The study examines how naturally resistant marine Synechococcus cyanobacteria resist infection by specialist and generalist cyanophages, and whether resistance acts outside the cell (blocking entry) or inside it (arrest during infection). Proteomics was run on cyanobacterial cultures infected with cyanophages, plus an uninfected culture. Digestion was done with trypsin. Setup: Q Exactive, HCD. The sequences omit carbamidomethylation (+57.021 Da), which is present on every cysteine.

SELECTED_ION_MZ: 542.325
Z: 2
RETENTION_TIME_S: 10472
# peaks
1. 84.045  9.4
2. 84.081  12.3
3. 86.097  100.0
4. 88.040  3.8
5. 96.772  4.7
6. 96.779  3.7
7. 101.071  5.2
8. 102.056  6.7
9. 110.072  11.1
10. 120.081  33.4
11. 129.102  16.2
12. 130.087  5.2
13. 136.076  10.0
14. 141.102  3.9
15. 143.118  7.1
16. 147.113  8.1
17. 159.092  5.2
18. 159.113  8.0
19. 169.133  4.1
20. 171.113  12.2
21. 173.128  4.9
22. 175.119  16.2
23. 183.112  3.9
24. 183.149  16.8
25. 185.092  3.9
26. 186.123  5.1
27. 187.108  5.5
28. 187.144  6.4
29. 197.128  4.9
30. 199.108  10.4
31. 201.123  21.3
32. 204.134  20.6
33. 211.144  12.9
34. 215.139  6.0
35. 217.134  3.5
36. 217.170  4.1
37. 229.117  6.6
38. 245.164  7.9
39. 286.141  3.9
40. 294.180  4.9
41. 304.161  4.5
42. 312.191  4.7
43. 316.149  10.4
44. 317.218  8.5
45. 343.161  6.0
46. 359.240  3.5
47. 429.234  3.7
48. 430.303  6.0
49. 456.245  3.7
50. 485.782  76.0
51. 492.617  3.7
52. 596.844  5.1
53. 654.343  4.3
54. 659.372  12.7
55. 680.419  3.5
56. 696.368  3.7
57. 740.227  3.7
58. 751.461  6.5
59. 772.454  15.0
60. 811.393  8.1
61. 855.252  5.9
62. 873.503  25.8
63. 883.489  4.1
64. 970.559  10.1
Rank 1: LPTINDLIGK - 99%
Elemental formula: C49H86N12O15 | Calculated monoisotopic mass: 1082.6336 Da | Explained intensity: 68% | Termini: one end was not made by the enzyme | Residues whose order the peaks leave open: N5-D6
Peak identities: {"imm(K-NH3)": 84.081, "imm(L/I)": 86.097, "imm(D)": 88.040, "y1-H2O": 129.102, "y1-NH3": 130.087, "int(IG-CO)": 143.118, "y1": 147.113, "int(IG)": 171.113, "a2": 183.149, "y2-H2O": 186.123, "y2-NH3": 187.108, "int(TI-CO)": 187.144, "int(TI-H2O)": 197.128, "int(PT)": 199.108, "int(DL-CO)": 201.123, "y2": 204.134, "b2": 211.144, "int(TI)": 215.139, "int(DL)": 229.117, "b3-H2O": 294.180, "b3": 312.191, "y3": 317.218, "int(IND)": 343.161, "y4": 430.303, "int(INDL)": 456.245, "y9^2+": 485.782, "b6": 654.343, "y6": 659.372, "y7": 772.454, "y8": 873.503, "y9": 970.559}